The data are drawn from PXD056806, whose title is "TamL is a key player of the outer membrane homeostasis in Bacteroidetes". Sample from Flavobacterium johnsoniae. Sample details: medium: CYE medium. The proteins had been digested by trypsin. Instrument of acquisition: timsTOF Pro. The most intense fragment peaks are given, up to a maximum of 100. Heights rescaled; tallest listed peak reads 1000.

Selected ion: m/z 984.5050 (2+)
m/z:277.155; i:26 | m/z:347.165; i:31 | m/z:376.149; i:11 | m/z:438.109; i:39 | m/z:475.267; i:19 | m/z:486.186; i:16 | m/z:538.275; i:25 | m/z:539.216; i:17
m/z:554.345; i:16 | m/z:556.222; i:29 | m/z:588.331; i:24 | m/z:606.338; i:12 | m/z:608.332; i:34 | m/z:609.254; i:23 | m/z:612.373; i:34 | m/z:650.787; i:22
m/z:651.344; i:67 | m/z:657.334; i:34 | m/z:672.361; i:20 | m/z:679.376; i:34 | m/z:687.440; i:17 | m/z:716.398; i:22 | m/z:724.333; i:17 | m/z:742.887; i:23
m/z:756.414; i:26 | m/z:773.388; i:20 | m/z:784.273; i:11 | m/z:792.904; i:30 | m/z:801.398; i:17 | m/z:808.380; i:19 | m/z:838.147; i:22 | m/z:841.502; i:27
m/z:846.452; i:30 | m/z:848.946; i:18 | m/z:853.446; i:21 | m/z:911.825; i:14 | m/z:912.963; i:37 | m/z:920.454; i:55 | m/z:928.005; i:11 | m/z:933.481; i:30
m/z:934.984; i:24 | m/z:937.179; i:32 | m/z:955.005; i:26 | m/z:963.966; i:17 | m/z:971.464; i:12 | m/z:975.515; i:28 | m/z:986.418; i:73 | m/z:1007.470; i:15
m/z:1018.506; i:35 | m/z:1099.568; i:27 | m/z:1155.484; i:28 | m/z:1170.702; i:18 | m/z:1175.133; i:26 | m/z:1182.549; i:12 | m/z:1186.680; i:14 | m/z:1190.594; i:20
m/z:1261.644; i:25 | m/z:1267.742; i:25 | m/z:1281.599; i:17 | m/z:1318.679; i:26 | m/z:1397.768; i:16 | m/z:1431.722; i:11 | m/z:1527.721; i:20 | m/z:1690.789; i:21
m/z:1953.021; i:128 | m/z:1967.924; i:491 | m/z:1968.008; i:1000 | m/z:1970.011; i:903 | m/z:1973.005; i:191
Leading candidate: IYFNLGEISEDVLKDGR [90%]
Monoisotopic mass: 1967.0000 Da
Error: -2.3 ppm
Intensity explained: 30%
Backbone bonds with an ion: 7 of 16
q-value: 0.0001
Observed mass: 1966.995 Da
Order not fixed by the main ion series: I1-Y2, F3-N4, G6-I8, S9-D11, V12-L13, D15-R17
Peak assignments: 347.17 (y(3)), 475.27 (y(4)), 1018.51 (y(9)), 277.16 (b(2)), 538.28 (b(4)), 651.34 (b(5)), 1281.60 (b(11)), 933.48 (b(8)-17), 975.52 (precursor-18^2), 1968.01 (precursor)